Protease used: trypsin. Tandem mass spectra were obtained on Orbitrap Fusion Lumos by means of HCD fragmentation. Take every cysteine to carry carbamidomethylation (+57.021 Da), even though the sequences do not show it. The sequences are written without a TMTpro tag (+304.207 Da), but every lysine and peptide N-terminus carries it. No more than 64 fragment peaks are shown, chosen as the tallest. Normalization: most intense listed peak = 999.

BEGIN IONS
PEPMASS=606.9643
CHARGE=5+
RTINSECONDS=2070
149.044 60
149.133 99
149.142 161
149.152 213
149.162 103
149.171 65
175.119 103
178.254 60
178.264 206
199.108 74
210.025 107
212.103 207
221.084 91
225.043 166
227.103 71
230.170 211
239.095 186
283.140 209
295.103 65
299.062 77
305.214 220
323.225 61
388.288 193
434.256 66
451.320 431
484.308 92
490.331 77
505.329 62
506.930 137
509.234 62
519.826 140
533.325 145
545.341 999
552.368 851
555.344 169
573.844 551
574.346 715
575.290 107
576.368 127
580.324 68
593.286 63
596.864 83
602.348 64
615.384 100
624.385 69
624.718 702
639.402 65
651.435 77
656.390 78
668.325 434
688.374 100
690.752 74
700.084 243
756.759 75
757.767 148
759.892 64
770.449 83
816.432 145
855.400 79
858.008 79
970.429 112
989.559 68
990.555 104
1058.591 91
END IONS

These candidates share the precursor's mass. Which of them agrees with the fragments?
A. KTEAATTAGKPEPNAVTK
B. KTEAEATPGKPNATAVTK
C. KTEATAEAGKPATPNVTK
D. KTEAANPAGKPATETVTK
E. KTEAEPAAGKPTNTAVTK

A
Number of matched b and y ions: 10 for A, 6 for B, 5 for C, 6 for D and 6 for E.

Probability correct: 99%
Assignments: 552.368 = y2+, 624.718 = b10+++, 451.320 = y1+, 700.084 = b12+++, 305.214 = cleaved tag, 283.140 = internal-PNA, 555.344 = b5++, 519.826 = b4++, 484.308 = b3++, 770.449 = b14+++, 596.864 = b6-H2O++, 656.390 = b7++, 651.435 = y3+, 509.234 = internal-PEPNA